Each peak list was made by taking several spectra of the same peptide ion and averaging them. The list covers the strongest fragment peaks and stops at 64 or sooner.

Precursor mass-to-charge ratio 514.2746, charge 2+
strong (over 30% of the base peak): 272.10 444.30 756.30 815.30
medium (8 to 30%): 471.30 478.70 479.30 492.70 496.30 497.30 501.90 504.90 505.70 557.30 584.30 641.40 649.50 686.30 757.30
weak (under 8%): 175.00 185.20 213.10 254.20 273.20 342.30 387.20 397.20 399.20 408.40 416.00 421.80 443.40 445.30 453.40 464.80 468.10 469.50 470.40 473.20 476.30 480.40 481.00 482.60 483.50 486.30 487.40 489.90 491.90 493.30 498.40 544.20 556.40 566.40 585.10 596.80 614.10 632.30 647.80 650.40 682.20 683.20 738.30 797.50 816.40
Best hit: VIEELGDPR
Estimated confidence: high, 99%
Modified residues: none
Elemental formula: C44H74N12O16
Calculated monoisotopic mass: 1026.5346 Da
Matched intensity: 57%
Bonds covered: 7 of 8
Organism: Schizosaccharomyces pombe
Order not fixed by the main ion series: V1-I2
Fragment ions: 175.00 is y1, 185.20 is a2, 213.10 is b2, 254.20 is y2-18, 272.10 is y2, 342.30 is b3, 387.20 is y3, 444.30 is y4, 445.30 is y4 isotope, 471.30 is b4, 557.30 is y5, 584.30 is b5, 641.40 is b6, 686.30 is y6, 738.30 is b7-18, 756.30 is b7, 757.30 is b7 isotope, 815.30 is y7, 816.40 is y7 isotope

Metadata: organism=Schizosaccharomyces pombe. Ions fragmented via CID. MS2 resolution: low (0.5 m/z tolerance).